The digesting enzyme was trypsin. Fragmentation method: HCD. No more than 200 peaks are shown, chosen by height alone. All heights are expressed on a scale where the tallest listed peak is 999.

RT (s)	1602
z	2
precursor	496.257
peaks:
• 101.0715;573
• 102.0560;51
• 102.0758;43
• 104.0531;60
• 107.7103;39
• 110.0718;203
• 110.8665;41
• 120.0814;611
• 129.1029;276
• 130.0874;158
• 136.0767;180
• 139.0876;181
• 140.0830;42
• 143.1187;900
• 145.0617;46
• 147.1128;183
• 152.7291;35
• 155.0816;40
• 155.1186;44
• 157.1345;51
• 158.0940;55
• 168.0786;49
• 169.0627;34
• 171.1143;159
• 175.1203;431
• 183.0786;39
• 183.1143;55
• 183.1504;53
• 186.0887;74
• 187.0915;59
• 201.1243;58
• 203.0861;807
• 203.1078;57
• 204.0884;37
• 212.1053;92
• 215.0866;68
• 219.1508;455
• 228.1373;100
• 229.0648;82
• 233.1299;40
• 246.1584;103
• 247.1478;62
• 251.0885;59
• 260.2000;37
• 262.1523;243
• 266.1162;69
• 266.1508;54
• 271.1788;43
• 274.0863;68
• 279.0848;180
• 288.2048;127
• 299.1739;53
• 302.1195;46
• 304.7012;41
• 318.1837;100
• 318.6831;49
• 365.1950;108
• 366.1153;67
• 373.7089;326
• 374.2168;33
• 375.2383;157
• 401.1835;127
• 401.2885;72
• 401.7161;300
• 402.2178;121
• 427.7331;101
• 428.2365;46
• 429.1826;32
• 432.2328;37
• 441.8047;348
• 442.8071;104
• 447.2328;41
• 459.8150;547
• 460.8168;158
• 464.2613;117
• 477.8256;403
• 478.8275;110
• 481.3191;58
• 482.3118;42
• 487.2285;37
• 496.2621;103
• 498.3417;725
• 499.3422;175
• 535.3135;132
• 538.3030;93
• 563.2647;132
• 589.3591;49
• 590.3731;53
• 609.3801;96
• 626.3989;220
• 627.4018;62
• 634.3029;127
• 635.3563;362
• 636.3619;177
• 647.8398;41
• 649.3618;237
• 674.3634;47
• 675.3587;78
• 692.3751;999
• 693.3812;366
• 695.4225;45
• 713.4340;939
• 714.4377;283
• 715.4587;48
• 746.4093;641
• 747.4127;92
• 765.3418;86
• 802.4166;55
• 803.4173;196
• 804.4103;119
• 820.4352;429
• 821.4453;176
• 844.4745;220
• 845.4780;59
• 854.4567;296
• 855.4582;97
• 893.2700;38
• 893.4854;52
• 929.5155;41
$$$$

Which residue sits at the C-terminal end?
Arginine, written R.

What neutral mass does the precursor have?
990.499 Da, from (m/z − 1.00728) × 2.

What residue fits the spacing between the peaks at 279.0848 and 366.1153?
The separation is 87.0305, consistent with serine (S) at residue mass 87.0320.

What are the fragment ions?
101.0715 immonium Q; 102.0758 immonium Q isotope; 104.0531 immonium M; 158.0940 y1-NH3; 175.1203 y1; 215.0866 b2-CH4SO; 251.0885 a2; 271.1788 y2-NH3; 279.0848 b2; 288.2048 y2; 302.1195 b3-CH4SO; 366.1153 b3; 401.2885 y3; 464.2613 parent-CH4SO 2+; 481.3191 y4-NH3; 496.2621 parent 2+; 498.3417 y4; 499.3422 y4 isotope; 609.3801 y5-NH3; 626.3989 y5; 627.4018 y5 isotope; 695.4225 y6-H2O; 713.4340 y6; 714.4377 y6 isotope; 844.4745 y7; 845.4780 y7 isotope

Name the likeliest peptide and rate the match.
M[+15.9949]MSQPLLR, probability 95%
Probable second peptide in the scan: GIQGPYISR (2+), giving 171.1143 b2; 262.1523 y2; 299.1739 b3; 375.2383 y3; 538.3030 y4; 635.3563 y5; 692.3751 y6; 820.4352 y7